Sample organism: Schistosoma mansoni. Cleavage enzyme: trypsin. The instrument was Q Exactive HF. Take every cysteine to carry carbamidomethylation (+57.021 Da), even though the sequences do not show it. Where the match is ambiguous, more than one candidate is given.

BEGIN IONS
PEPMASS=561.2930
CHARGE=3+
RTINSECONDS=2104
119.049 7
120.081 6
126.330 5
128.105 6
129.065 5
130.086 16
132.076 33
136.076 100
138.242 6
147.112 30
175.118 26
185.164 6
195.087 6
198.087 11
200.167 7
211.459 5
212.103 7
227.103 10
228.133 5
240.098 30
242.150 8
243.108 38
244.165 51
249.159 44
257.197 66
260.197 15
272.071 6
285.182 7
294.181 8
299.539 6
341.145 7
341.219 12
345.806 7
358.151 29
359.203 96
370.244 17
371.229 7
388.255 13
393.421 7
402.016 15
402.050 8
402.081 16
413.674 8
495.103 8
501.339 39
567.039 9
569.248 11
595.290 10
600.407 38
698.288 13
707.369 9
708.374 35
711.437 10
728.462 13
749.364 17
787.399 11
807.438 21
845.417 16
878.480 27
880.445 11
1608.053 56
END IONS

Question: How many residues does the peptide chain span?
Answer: 14 residues long.

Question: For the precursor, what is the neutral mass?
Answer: (m/z − 1.00728) × 3 = 1680.857 Da.

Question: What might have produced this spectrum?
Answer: YGHPNEQQQVIQLK - confident

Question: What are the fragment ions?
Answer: {"147.112": "y1", "260.197": "y2", "388.255": "y3", "501.339": "y4", "600.407": "y5", "728.462": "y6", "358.151": "b3", "569.248": "b5", "698.288": "b6", "413.674": "b7²⁺", "130.086": "y1-NH3", "370.244": "y3-H2O", "371.229": "y3-NH3", "711.437": "y6-NH3", "341.145": "internal PNE", "341.219": "internal QVI", "136.076": "immonium Y"}

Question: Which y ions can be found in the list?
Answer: y1, y2, y3, y4, y5 and y6.